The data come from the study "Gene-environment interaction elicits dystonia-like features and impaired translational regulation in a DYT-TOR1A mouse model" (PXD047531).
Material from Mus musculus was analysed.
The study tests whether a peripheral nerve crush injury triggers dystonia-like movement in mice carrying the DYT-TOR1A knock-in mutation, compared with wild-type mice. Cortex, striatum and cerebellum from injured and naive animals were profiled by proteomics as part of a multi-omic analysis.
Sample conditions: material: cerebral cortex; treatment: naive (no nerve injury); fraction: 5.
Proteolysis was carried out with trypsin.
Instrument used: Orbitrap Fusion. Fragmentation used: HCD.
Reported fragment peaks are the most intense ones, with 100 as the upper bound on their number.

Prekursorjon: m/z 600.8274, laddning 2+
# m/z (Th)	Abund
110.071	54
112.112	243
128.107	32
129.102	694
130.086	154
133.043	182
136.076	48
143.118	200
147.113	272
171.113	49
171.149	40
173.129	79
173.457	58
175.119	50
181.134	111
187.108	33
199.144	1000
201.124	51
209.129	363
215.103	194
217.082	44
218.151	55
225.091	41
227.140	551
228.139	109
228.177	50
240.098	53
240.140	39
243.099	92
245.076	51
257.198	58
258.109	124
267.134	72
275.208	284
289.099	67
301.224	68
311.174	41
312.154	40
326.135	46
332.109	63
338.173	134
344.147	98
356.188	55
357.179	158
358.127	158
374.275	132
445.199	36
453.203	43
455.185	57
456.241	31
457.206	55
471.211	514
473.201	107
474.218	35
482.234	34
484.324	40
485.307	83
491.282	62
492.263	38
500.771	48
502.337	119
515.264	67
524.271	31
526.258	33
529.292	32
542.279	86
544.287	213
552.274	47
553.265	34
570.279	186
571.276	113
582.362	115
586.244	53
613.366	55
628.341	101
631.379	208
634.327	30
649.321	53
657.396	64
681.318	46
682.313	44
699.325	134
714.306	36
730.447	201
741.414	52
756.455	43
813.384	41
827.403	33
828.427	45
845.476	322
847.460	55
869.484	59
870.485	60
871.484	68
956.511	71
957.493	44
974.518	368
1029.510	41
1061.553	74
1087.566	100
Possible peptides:
1) [Delta:H(2)C(2)]-LSEDVEQVKK [uncertain]
Interpreted peaks: y_1 147.11 | y_2 275.21 | y_3 374.28 | y_4 502.34 | y_5 631.38 | y_6 730.45 | y_7 845.48 | y_8 974.52 | y_9 1061.55 | b_2 227.14 | b_4 471.21 | b_5 570.28 | b_6 699.33 | y_1-H2O 129.10 | y_1-NH3 130.09 | y_2-H2O 257.20 | y_4-H2O 484.32 | y_4-NH3 485.31 | y_5-H2O 613.37 | y_8-H2O 956.51 | y_8-NH3 957.49 | b_2-H2O 209.13 | b_3-H2O 338.17 | b_4-H2O 453.20 | b_5-H2O 552.27 | b_6-H2O 681.32 | a_1 112.11 | a_2 199.14 | internal-DV-CO 187.11 | internal-DV 215.10 | internal-SE 217.08 | internal-EQ-H2O 240.10 | internal-ED 245.08 | internal-EQ 258.11 | internal-EDV-H2O 326.14 | internal-SED 332.11 | internal-EDV 344.15 | internal-VEQ 357.18